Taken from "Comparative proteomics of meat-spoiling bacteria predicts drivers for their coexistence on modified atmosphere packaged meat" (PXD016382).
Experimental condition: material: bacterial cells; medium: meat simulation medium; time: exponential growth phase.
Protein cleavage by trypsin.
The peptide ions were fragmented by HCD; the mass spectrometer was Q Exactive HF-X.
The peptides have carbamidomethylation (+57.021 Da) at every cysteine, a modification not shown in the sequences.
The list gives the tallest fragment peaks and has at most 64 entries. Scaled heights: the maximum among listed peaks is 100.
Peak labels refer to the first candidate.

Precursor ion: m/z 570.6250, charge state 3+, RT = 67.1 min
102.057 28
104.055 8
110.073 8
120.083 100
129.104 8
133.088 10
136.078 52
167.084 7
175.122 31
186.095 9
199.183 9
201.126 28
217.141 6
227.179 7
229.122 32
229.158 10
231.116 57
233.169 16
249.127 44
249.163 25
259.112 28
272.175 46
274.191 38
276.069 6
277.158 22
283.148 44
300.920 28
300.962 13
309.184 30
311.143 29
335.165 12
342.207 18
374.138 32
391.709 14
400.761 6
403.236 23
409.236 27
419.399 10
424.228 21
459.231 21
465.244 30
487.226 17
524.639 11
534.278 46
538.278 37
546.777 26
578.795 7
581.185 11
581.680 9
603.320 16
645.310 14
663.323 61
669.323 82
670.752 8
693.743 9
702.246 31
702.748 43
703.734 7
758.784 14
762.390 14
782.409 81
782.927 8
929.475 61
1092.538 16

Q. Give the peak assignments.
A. y1 +R = 175.122 | y2 +P = 272.175 | y3 +H = 409.236 | y4 +E = 538.278 | y5 +M = 669.323 | y5^2 = 335.165 | y6 +L = 782.409 | y6^2 = 391.709 | y7 +F = 929.475 | y7^2 = 465.244 | y8 +Y = 1092.538 | y8^2 = 546.777 | y9^2 +L = 603.320 | b2-H2O = 259.112 | b3-H2O = 374.138 | b4-H2O = 487.226 | a1 = 102.057 | a2 = 249.127 | internal-LL-CO = 199.183 | internal-DL-CO = 201.126 | internal-LL = 227.179 | internal-DL = 229.122 | internal-LY-CO = 249.163 | internal-LY = 277.158 | internal-YF-CO = 283.148 | internal-YF = 311.143 | internal-DLL = 342.207 | internal-LYF = 424.228 | imm(M) = 104.055 | imm(H) = 110.073 | imm(F) = 120.083 | imm(Y) = 136.078

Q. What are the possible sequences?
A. EFDLLYFLMEHPR
Reliability: high

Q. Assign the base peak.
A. The ion at m/z 120.083 is imm(F), corresponding to the immonium ion of phenylalanine.

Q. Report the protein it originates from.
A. DNA-binding response regulator (CNY62_10000, A0A1D2LZ62, Brochothrix thermosphacta), residues 163 to 175; the same sequence is also encoded elsewhere (other genes: 1).

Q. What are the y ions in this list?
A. y1, y2, y3, y4, y5, y6, y7, y8 and y9.

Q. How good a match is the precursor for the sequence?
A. The deviation from the calculated m/z of 570.6167 is +14.5 ppm.